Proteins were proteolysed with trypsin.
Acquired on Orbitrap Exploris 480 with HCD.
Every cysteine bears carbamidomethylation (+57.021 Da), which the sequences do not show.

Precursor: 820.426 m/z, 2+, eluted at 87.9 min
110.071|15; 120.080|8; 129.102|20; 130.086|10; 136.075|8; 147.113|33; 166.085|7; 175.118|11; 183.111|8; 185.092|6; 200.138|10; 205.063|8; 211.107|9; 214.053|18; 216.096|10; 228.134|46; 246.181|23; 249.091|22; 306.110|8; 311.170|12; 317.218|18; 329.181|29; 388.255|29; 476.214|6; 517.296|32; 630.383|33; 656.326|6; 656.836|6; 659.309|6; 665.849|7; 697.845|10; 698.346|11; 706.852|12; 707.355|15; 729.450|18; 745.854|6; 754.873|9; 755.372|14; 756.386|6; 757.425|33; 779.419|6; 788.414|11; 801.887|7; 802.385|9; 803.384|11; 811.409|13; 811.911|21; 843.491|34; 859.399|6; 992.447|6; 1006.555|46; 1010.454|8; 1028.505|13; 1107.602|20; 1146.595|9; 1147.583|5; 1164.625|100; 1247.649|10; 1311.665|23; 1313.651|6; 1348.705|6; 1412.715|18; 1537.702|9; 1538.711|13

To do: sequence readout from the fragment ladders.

The precursor at m/z 820.426, charge 2+, has a neutral mass of 1638.837 Da.

Starting from water plus a proton (19.018), the y series reads from the C-terminus:
y1 147.113: +128.095 = K
y2 246.181: +99.068 = V
y3 317.218: +71.037 = A
y4 388.255: +71.037 = A
y5 517.296: +129.041 = E
y6 630.383: +113.087 = L/I
y7 729.450: +99.067 = V
y8 843.491: +114.041 = N
y9 1006.555: +163.064 = Y
y10 1107.602: +101.047 = T
y11 1164.625: +57.023 = G
y12 1311.665: +147.040 = M(+15.99)
y13 1412.715: +101.050 = T
Beyond the last y ion, up to the whole peptide (MH+): 227.13 = a gap that may be A + R, or L/I + N, or Q + V (this step gives no order)

In the b series, reading runs from the N-terminus and begins at a proton (1.007):
b2 228.134: +227.127 = a gap that may be A + R, or L/I + N, or Q + V (this step gives no order)
b3 329.181: +101.047 = T
b4 476.214: +147.033 = M(+15.99)
b? 1010.454: +534.240 = residues left unassigned

Partial sequence: <gap 227.127>TM[Oxidation]GTYNVLEAAVK. I and L are not distinguished.

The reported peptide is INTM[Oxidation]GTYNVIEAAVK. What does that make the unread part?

Gap 227.127 -> IN (227.127)
Whole peptide: calculated 1638.829 Da, measured 1638.837.

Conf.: confident, 99%
Annotation:
147.11 → y1+ +K
246.18 → y2+ +V
317.22 → y3+ +A
388.26 → y4+ +A
517.30 → y5+ +E
630.38 → y6+ +I
729.45 → y7+ +V
843.49 → y8+ +N
1006.56 → y9+ +Y
1107.60 → y10+ +T
1164.63 → y11+ +G
1311.67 → y12+ +M[Oxidation]
1412.72 → y13+ +T
706.85 → y13++
228.13 → b2+ +IN
329.18 → b3+ +T
476.21 → b4+ +M[Oxidation]
1010.45 → b9+
129.10 → y1-H2O+
130.09 → y1-NH3+
1348.71 → y13-CH4SO+
697.85 → y13-H2O++
698.35 → y13-NH3++
754.87 → y14-H2O++
755.37 → y14-NH3++
211.11 → b2-NH3+
311.17 → b3-H2O+
992.45 → b9-H2O+
200.14 → a2+
811.41 → p-H2O++
811.91 → p-NH3++
205.06 → internal M[Oxidation]G
216.10 → internal NT
249.09 → internal TM[Oxidation]
306.11 → internal TM[Oxidation]G
136.08 → imm Y
707.36 → y13++ 13C